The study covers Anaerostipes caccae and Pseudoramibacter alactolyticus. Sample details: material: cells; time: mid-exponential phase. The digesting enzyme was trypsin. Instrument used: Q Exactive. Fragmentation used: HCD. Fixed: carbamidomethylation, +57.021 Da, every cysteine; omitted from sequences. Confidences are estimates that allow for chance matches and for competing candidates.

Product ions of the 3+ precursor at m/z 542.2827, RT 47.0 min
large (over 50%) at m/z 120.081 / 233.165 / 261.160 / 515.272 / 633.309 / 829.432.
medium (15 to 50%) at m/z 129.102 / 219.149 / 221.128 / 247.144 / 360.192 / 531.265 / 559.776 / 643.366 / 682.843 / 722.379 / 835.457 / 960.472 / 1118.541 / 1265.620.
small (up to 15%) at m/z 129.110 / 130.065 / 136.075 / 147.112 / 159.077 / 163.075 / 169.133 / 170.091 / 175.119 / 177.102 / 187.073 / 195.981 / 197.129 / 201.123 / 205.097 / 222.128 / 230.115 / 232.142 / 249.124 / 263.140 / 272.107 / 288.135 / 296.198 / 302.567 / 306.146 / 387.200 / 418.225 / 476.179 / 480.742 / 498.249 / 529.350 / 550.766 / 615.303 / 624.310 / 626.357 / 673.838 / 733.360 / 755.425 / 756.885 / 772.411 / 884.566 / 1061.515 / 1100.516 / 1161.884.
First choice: LFVFGTMGEKPWGR - 0.99
Modifications: none
Formula: C77H113N19O18S
Calculated mass: 1623.8232 Da
From protein: Aminotransferase (ANACAC_01902, B0MEA7)
Protein's organism: Anaerostipes caccae
Observed mass: 1623.826 Da
Residues the ladder does not order: L1-F2
Fragment ions: [(120.08, "Imm-F"), (159.08, "GT internal"), (175.12, "y1"), (177.10, "FG-CO internal"), (187.07, "GE internal"), (205.10, "FG internal"), (219.15, "FV-CO internal"), (232.14, "y2"), (233.17, "a2"), (247.14, "FV internal"), (261.16, "b2"), (288.14, "FGT-H2O internal"), (306.15, "FGT internal"), (418.23, "y3"), (480.74, "y8(2+)"), (498.25, "y4-NH3"), (515.27, "y4"), (531.27, "y9(2+)"), (550.77, "y10-H2O(2+)"), (559.78, "y10(2+)"), (624.31, "y11-H2O(2+)"), (633.31, "y11(2+)"), (643.37, "y5"), (673.84, "y12-H2O(2+)"), (682.84, "y12(2+)"), (772.41, "y6"), (829.43, "y7"), (960.47, "y8"), (1061.52, "y9"), (1118.54, "y10"), (1265.62, "y11")]